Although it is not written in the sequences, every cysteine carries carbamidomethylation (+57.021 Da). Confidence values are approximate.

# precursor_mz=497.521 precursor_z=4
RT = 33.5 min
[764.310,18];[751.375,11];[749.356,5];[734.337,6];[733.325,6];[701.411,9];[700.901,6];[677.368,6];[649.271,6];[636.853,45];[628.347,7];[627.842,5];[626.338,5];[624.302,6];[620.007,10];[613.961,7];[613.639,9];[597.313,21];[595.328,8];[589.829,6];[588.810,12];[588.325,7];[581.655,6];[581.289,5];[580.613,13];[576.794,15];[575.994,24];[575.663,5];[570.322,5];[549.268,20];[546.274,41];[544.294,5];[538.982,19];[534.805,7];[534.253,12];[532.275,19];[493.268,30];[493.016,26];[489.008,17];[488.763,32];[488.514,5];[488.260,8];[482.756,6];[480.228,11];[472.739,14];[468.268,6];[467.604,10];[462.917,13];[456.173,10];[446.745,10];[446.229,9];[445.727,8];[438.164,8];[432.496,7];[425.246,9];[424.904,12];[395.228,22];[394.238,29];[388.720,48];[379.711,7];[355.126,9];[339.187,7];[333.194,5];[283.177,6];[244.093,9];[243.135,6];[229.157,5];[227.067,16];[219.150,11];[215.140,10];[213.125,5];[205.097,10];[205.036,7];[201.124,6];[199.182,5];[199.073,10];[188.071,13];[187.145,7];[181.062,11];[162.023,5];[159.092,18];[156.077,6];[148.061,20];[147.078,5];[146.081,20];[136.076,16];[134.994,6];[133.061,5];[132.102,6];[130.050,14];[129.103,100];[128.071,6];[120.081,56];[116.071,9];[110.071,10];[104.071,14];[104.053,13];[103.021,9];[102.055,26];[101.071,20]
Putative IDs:
1. EDQTLKPGKVDVKTDKW (0.99)
Modified residues: none
Chemical formula: C88H143N23O29
Theoretical neutral mass: 1986.0422 Da
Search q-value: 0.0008
From protein: Melanoma-derived growth regulatory protein (MIA, Q16674)
Protein positions: 110-126
Species: Homo sapiens
Measured neutral mass: 1986.055 Da
Ion assignments: y6(2+) at 388.720, y11(2+) at 636.853, parent-NH3(4+) at 493.268, a1 at 102.055, parent-H2O(4+) at 493.016, b11-H2O(2+) at 597.313, Q immonium at 101.071, y4 at 549.268, y14(3+) at 538.982, W immonium at 159.092, b2-H2O at 227.067, y11(3+) at 424.904, y16(3+) at 620.007, y1 at 205.097, y12(3+) at 467.604, b4-H2O at 456.173, b3-H2O at 355.126, y7(2+) at 446.229, y10(2+) at 588.325, y6-H2O(2+) at 379.711, y5(2+) at 339.187, y11-NH3(2+) at 628.347, y12(2+) at 700.901, internal-KPG at 283.177, y5 at 677.368, y2 at 333.194, y11-H2O(2+) at 627.842

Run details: Sample organism: Homo sapiens. Enzyme: none (no digestion step). Run on Orbitrap Exploris 480.